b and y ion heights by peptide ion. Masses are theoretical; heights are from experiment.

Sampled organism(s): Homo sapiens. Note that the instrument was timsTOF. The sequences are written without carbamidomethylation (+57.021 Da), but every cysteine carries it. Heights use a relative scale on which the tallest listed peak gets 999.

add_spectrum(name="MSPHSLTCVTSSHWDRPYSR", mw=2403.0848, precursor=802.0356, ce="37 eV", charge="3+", mz=[339.688,453.191,540.224,678.368,876.400,932.942,976.458], intensity=[999,301,844,369,737,727,669], ann=["y5^2","b4","b5","y5","y14^2","y15^2","y16^2"])

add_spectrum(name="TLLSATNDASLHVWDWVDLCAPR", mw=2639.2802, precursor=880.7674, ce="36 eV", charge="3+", mz=[215.139,328.223,415.255,486.292,616.324,731.350,755.388,816.410,830.419,877.428,905.942,970.460,1016.498,1078.005,1113.523,1157.039,1213.582], intensity=[999,658,491,714,611,531,357,500,365,579,491,301,380,745,317,848,436], ann=["b2","b3","b4","b5","y5","y6","b14^2","b8","y7","y14^2","b16^2","y16^2","y8","y18^2","y19^2","y20^2","y21^2"])

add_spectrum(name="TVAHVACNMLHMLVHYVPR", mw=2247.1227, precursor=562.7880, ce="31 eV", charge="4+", mz=[272.172,371.240,507.781,508.288,534.303,576.311,579.325,671.362,739.356,755.394,835.410,853.398,870.928,883.515,1014.555,1151.614], intensity=[719,745,999,906,440,576,76,787,440,991,618,186,466,296,322,110], ann=["y2","y3","y8^2","b5","y4","y9^2","b6","y5","b7","y12^2","y13^2","b8","y14^2","y7","y8","y9"])

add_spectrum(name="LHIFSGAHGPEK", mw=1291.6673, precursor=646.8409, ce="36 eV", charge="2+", mz=[251.150,364.234,373.208,430.230,511.303,567.289,598.335,638.326,695.347,726.393,782.379,863.452,920.474,929.448,1042.532,1146.569], intensity=[312,999,387,417,300,239,93,184,501,90,227,169,218,248,253,166], ann=["b2","b3","y3","y4","b4","y5","b5","y6","y7","b7","y8","b8","b9","y9","y10","b11"])